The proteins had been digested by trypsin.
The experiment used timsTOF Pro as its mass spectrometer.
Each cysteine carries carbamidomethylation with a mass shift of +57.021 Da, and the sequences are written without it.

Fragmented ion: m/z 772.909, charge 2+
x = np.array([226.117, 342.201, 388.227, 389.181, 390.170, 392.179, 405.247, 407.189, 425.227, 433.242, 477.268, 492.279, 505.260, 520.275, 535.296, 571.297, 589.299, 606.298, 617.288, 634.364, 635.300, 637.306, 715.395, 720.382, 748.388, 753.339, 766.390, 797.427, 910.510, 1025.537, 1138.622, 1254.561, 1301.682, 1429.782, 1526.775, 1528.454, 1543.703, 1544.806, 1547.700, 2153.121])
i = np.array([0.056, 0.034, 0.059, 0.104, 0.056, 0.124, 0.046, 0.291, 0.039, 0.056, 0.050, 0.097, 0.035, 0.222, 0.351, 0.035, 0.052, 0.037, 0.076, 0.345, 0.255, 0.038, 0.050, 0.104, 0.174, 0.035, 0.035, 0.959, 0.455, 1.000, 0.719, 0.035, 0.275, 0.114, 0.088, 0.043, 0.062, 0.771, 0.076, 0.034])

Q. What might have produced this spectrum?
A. DKYLDIYVFGVGR
Assignment confidence: 0.99

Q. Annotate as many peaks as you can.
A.
b2-H2O	226.117
int. LDI	342.201
y4	388.227
b3-H2O	389.181
int. YLD	392.179
int. KYL	405.247
b3	407.189
a4	492.279
int. YLDI	505.260
b4	520.275
y5	535.296
b5-H2O	617.288
y6	634.364
b5	635.300
y12++	715.395
b6	748.388
y7	797.427
y8	910.510
y9	1025.537
y10	1138.622
y11	1301.682
y12	1429.782
parent	1544.806